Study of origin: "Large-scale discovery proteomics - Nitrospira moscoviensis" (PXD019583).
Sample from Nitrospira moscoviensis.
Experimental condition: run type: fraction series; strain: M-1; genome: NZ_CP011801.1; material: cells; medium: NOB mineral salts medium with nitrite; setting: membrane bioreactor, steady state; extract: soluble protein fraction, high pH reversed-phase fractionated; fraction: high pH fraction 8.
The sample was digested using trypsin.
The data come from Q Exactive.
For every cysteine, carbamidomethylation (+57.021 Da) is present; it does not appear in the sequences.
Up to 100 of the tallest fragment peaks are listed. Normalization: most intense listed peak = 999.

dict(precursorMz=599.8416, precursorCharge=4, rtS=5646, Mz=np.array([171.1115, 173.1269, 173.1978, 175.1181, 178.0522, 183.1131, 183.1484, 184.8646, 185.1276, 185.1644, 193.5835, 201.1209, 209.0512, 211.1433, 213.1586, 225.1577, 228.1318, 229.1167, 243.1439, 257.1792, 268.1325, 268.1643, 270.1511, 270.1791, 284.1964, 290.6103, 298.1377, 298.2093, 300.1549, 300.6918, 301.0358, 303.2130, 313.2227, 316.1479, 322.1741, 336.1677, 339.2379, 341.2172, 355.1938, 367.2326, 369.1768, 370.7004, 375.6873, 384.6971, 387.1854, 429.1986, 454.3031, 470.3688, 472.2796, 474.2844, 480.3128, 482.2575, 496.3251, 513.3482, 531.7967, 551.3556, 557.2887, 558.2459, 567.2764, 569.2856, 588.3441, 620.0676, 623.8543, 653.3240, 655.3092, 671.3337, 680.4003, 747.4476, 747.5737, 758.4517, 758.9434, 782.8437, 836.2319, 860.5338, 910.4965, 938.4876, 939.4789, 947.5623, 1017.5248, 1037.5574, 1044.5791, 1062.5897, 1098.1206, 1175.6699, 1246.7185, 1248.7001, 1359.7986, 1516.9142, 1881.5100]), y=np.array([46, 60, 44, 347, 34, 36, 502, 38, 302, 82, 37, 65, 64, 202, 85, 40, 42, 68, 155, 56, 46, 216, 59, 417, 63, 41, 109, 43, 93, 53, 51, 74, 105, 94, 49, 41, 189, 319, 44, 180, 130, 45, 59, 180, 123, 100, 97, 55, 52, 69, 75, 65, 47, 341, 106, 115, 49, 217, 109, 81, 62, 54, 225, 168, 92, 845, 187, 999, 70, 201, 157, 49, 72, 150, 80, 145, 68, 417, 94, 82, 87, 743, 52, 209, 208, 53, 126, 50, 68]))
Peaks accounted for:
175.1181  y1 +R
303.2130  y2 +K
513.3482  y4 +PI
257.1792  y4(2+)
300.6918  y5(2+) +S
747.4476  y6 +F
860.5338  y7 +I
947.5623  y8 +S
474.2844  y8(2+)
1062.5897  y9 +D
531.7967  y9(2+)
1175.6699  y10 +I
588.3441  y10(2+)
1246.7185  y11 +A
623.8543  y11(2+)
1359.7986  y12 +I
680.4003  y12(2+)
758.4517  y14(2+) +GV
243.1439  b2 +NK
558.2459  b5 +EEG
671.3337  b6 +L
336.1677  b6(2+)
384.6971  b7(2+) +P
938.4876  b9 +IG
1037.5574  b10 +V
496.3251  y4-NH3
1044.5791  y9-H2O
653.3240  b6-H2O
375.6873  b7-H2O(2+)
910.4965  a9
171.1115  internal GL
173.1269  internal SI-CO
183.1131  internal SI-H2O
183.1484  internal LP-CO
185.1276  internal IA
185.1644  internal VI-CO
201.1209  internal SI
211.1433  internal LP
213.1586  internal VI
229.1167  internal ID
268.1643  internal GLP
270.1791  internal IGV
284.1964  internal VIA
298.1377  internal IDS-H2O
298.2093  internal IAI
300.1549  internal EGL
316.1479  internal IDS
339.2379  internal PIK
341.2172  internal GVIA
367.2326  internal PIGV
369.1768  internal KEE-H2O
387.1854  internal KEE
429.1986  internal EEGL
480.3128  internal PIGVI
551.3556  internal PIGVIA
Putative peptide: NKEEGLPIGVIAIDSIFSPIKR, probability 99%
Modifications: none | Molecular formula: C109H182N28O32 | Intensity explained: 83% | Species: Nitrospira moscoviensis | Neutral mass: 2395.337 Da | Stretches of unproven order: N1-K2, E3-G5, P19-I20